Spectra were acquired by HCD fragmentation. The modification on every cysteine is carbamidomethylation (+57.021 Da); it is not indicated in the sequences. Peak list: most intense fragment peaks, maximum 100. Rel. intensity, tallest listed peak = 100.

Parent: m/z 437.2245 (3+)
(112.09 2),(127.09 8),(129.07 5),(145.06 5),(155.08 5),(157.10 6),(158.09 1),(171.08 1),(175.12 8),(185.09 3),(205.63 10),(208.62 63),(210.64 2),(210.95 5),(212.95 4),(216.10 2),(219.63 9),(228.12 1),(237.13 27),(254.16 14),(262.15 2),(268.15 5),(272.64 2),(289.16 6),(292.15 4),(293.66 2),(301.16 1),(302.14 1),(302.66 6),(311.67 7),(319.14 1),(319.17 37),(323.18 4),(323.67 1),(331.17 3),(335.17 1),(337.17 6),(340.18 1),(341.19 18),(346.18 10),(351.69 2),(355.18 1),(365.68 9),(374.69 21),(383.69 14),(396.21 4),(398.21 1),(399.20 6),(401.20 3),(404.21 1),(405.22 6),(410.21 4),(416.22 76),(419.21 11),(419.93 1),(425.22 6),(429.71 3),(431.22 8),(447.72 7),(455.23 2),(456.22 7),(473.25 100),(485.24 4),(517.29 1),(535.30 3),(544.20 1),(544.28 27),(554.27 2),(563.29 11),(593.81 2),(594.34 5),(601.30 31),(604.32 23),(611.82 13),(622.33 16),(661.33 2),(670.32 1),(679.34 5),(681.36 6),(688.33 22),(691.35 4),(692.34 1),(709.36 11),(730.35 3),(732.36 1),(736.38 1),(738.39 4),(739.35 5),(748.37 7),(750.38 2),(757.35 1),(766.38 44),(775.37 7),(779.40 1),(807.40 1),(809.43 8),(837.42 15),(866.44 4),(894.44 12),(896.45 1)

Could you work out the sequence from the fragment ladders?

Precursor (3+) at m/z 437.2245: neutral mass 1308.652 Da.

The y series is read from the C-terminus and starts from water plus a proton (19.018):
y1 175.12: +156.10 = R
y2 262.15: +87.03 = S
y3 319.17: +57.02 = G
y4 416.22: +97.05 = P
y5 473.25: +57.03 = G
y6 544.28: +71.03 = A
y7 601.30: +57.02 = G
y8 688.33: +87.03 = S
y9 775.37: +87.04 = S
From the end of the y ladder to the whole peptide (MH+): 534.29 = a gap of unknown composition

Series: b; read from: N-terminus; start: a proton (1.007):
b2 185.09: +184.08 = a mass that would fit P + S
b3 341.19: +156.10 = R
b5 535.30: +194.11 = a mass that would fit P + P
b6 622.33: +87.03 = S
b7 709.36: +87.03 = S
b8 766.38: +57.02 = G
b9 837.42: +71.04 = A
b10 894.44: +57.02 = G

Together the steps give [gap 184.08]R[gap 194.11]SSGAGPGSR, with each open stretch written as its mass.

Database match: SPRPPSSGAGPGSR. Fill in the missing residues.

184.08: SP, 184.085 by calculation
194.11: PP, 194.106 by calculation
The whole peptide comes to 1308.653 Da, against 1308.652 measured.

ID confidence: 0.99
Explained peaks:
112.09 R-NH3 immonium
127.09 internal GP-CO
129.07 internal GA
145.06 internal SG
155.08 internal GP
157.10 a2
158.09 y1-NH3
175.12 y1
185.09 b2
208.62 y4^2+
216.10 internal SGA
219.63 b4^2+
228.12 y5-H2O^2+
237.13 y5^2+
262.15 y2
268.15 b5^2+
272.64 y6^2+
292.15 y7-H2O^2+
301.16 y7^2+
302.14 y3-NH3
302.66 b6-H2O^2+
311.67 b6^2+
319.17 y3
323.18 b3-H2O
341.19 b3
346.18 b7-H2O^2+
355.18 b7^2+
374.69 b8-H2O^2+
383.69 b8^2+
398.21 y4-H2O
399.20 y4-NH3
410.21 b9-H2O^2+
416.22 y4
419.21 b9^2+
431.22 p-H2O^3+
447.72 b10^2+
455.23 y5-H2O
456.22 y5-NH3
473.25 y5
485.24 y11^2+
517.29 b5-H2O
535.30 b5
544.28 y6
563.29 y12^2+
594.34 a6
601.30 y7
604.32 b6-H2O
611.82 y13^2+
622.33 b6
670.32 y8-H2O
688.33 y8
691.35 b7-H2O
709.36 b7
738.39 a8
748.37 b8-H2O
757.35 y9-H2O
766.38 b8
775.37 y9
809.43 a9
837.42 b9
894.44 b10